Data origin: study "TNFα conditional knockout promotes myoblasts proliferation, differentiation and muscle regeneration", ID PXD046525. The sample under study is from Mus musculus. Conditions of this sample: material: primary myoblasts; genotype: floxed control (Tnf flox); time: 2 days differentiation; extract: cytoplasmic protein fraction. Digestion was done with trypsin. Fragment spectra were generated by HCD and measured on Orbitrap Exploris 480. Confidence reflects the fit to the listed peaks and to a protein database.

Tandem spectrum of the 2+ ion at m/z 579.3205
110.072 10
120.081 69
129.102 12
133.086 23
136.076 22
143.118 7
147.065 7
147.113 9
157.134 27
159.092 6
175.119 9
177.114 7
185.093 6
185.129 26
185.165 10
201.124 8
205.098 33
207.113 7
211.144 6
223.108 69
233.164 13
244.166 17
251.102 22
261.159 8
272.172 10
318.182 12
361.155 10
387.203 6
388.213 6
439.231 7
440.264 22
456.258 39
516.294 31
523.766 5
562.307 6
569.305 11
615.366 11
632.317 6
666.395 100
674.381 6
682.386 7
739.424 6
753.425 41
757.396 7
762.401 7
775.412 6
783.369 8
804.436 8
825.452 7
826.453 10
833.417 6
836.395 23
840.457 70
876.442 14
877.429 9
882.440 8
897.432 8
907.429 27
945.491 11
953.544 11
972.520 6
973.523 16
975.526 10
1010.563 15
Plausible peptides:
1) FGLSSPLPSPR, secure
Modified residues: none; Chemical formula: C53H84N14O15; Theoretical neutral mass: 1156.6241 Da; Error: +2.1 ppm; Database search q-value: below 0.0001; Protein: Nuclear factor of activated T-cells, cytoplasmic 4 (Nfatc4, Q8K120); Residues the ladder does not order: P6-L7, P8-S9
Peaks accounted for: imm(F) (120.08); y1 (175.12); b2 (205.10); y2 (272.17); b3 (318.18); b4-H2O (387.20); y4-NH3 (439.23); y4 (456.26); y6 (666.40); y7 (753.43); y8 (840.46); y9 (953.54); y10 (1010.56)